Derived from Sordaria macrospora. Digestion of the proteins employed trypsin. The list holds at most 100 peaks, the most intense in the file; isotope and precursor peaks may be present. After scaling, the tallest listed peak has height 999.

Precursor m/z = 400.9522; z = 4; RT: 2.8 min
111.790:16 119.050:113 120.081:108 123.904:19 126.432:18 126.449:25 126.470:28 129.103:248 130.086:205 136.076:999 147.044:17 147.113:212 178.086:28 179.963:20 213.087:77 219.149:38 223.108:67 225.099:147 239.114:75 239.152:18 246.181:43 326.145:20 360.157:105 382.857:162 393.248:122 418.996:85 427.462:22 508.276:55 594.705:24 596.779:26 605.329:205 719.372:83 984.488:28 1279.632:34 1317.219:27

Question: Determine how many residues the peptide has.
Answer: A total of 13 residues.

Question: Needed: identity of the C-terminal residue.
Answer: Lysine, K.

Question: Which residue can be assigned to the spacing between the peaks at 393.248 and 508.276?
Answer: It works out to 115.028, which fits aspartate (D) (residue mass 115.027).

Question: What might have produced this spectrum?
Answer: YSHTHQKNPDFVK [0.99]

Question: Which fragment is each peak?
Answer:
ion	m/z
Imm-F	120.081
y1-H2O	129.103
y1-NH3	130.086
Imm-Y	136.076
y1	147.113
int. PD	213.087
a2	223.108
int. SH	225.099
int. HT	239.114
y2	246.181
int. SHT	326.145
int. PDF	360.157
y3	393.248
y4	508.276
y5	605.329
y6	719.372

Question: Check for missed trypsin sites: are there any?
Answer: It contains 1, located after K7.

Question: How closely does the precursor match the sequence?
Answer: Expected m/z 400.9521; deviation +0.2 ppm.

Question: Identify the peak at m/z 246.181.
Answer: That peak, m/z 246.181, is y2: the last 2 residues (VK), charge 1+.

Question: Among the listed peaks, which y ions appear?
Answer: y1, y2, y3, y4, y5 and y6.